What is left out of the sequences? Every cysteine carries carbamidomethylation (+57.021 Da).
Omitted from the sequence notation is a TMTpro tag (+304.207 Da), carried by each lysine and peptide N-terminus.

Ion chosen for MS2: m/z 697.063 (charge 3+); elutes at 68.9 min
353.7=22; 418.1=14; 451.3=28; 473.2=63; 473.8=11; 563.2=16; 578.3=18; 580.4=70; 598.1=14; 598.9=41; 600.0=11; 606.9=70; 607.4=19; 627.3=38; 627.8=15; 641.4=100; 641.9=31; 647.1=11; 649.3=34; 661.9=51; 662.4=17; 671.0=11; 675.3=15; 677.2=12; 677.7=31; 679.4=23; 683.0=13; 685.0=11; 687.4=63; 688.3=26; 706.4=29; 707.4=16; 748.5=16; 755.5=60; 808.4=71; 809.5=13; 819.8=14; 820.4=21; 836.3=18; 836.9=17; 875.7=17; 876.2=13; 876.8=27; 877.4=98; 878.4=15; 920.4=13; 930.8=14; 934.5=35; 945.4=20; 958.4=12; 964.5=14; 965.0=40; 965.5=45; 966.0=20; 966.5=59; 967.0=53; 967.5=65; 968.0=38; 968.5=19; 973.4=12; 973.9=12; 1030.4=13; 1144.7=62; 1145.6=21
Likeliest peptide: ITASAEGPLHLDEK, probability 0.99
Molecular formula: C80[13C]14H155N19[15N]4O29 | Theoretical neutral mass: 2088.1712 Da | Matched intensity: 42% | Bonds covered: 8 of 13 | Organism: Streptomyces formicae | Precursor neutral mass: 2088.167 Da
Peaks accounted for: 641.4 [b10^2], 877.4 [b6], 808.4 [y4], 580.4 [y2], 606.9 [y8^2], 473.2 [y5^2], 1144.7 [b9], 755.5 [b12^2], 934.5 [b7], 451.3 [y1], 820.4 [b13^2], 1145.6 [b9+i], 945.4 [y5], 578.3 [y7^2], 836.9 [y13^2], 748.5 [b5], 878.4 [b6+i], 418.1 [b1], 809.5 [y4+i]

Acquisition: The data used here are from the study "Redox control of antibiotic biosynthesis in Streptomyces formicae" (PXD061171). The material is from Streptomyces formicae. The proteins underwent trypsin digestion. Fragmentation was carried out by CID, with Orbitrap Eclipse as the instrument. Expect fragment mass errors of up to 0.5 m/z.